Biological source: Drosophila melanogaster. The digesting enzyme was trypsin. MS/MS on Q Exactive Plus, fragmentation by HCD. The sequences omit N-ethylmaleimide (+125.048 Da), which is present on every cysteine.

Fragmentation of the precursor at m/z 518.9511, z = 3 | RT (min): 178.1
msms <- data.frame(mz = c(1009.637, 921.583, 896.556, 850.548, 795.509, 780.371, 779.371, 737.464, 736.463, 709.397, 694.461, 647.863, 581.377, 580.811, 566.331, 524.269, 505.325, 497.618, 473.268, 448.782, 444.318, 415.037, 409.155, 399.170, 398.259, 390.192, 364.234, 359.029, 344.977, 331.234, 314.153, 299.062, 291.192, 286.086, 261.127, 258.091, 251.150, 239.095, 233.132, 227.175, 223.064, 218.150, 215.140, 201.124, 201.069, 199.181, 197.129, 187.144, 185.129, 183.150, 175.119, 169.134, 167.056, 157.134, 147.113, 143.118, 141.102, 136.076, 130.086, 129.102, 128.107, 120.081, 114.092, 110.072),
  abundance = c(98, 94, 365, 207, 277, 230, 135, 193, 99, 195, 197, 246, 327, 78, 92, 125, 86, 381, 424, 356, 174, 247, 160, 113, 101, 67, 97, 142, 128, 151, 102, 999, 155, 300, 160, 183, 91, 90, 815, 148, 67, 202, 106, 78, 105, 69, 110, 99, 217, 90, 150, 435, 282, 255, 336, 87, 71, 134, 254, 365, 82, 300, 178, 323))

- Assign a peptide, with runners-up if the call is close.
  {"M(+15.99)LGCITTLHLLAK": 0.99}

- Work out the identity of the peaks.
  110.072 = imm(H) | 129.102 = y1-18 | 130.086 = y1-17 | 147.113 = y1 | 197.129 = b2-64 | 201.124 = y2-17 | 218.150 = y2 | 233.132 = a2 | 261.127 = b2 | 291.192 = y5^2 | 331.234 = y3 | 364.234 = int. LHL | 398.259 = y7^2 | 399.170 = int. LGC | 444.318 = y4 | 448.782 = y8^2 | 497.618 = precursor-64^3 | 505.325 = y9^2 | 581.377 = y5 | 647.863 = y11^2 | 694.461 = y6 | 795.509 = y7 | 896.556 = y8 | 1009.637 = y9